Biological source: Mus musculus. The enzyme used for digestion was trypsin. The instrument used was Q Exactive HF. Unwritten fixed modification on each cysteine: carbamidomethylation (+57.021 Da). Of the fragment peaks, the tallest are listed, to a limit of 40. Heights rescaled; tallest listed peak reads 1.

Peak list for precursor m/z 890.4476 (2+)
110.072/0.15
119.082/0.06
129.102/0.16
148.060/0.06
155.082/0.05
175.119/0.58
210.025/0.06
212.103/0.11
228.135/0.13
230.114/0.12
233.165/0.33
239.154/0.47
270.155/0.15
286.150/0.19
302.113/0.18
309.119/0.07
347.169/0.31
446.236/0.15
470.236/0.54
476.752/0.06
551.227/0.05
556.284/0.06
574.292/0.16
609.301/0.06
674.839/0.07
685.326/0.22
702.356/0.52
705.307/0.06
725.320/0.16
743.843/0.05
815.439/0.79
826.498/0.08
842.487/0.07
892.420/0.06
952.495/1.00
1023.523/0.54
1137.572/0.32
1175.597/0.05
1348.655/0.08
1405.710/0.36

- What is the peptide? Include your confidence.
  FINGPNNAHIQQVGDR (almost certain)

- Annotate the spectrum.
  175.119 [y1], 347.169 [y3], 446.236 [y4], 574.292 [y5], 702.356 [y6], 815.439 [y7], 952.495 [y8], 476.752 [y8^2], 1023.523 [y9], 1137.572 [y10], 1348.655 [y12], 674.839 [y12^2], 1405.710 [y13], 556.284 [y5-18], 685.326 [y6-17], 233.165 [a2], 155.082 [internal GP], 212.103 [internal PN], 228.135 [internal IN], 110.072 [immonium H]

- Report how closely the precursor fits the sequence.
  The mass error is -0.3 ppm, as the calculated m/z is 890.4479.

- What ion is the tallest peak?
  Peak at m/z 952.495, assigned y8: the last 8 residues (HIQQVGDR), charge 1+.